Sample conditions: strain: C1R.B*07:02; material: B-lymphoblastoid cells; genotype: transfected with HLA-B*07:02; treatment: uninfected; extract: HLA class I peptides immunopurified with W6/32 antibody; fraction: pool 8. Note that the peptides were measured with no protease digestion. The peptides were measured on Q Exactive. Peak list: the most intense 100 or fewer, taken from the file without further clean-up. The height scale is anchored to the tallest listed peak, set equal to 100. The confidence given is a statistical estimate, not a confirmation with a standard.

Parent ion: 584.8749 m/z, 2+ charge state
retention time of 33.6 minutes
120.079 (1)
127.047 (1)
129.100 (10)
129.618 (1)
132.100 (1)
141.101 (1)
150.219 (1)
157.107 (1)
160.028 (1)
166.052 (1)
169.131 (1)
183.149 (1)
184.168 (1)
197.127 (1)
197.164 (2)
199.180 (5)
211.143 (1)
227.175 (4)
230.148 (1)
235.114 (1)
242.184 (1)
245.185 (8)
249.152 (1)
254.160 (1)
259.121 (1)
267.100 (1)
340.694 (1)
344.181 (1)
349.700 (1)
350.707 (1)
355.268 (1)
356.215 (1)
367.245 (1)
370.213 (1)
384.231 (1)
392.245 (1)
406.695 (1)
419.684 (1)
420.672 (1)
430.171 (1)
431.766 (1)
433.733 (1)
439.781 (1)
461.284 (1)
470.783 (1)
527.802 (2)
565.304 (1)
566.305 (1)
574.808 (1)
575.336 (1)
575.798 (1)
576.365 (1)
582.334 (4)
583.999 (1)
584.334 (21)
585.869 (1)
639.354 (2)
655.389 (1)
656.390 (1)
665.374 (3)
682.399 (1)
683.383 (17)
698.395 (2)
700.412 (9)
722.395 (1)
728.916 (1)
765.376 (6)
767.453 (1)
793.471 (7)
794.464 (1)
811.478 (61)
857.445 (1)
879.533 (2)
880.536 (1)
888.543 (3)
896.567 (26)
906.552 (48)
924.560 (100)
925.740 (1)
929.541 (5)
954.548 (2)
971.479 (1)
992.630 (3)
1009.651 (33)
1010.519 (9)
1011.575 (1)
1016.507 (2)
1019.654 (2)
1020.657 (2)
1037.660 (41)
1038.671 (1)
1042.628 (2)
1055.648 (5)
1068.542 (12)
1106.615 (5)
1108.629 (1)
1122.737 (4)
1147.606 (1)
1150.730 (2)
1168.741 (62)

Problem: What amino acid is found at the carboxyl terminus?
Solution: Leucine or isoleucine, written L/I.

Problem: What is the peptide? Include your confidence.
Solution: LPRSGATKIIL
Estimated confidence: 99%

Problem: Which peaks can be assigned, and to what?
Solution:
m/z 924.560: b9
m/z 1168.741: parent
m/z 811.478: b8
m/z 906.552: b9-H2O
m/z 896.567: a9
m/z 683.383: b7
m/z 245.185: y2
m/z 793.471: b8-H2O
m/z 1055.648: y10
m/z 227.175: y2-H2O
m/z 582.334: b6
m/z 665.374: b7-H2O
m/z 565.304: b6-NH3
m/z 655.389: a7
m/z 230.148: int. TK
m/z 355.268: int. KII
m/z 367.245: b3
m/z 132.100: y1
m/z 254.160: int. PR
m/z 211.143: b2
m/z 183.149: a2
m/z 566.305: b6-NH3 13C
m/z 656.390: a7 13C
m/z 242.184: int. KI
m/z 576.365: parent-NH3^2

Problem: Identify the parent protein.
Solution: Acyl-CoA:lysophosphatidylglycerol acyltransferase 1 (LPGAT1, Q92604), residues 212 to 222.

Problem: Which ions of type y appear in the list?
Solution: y1, y2 and y10.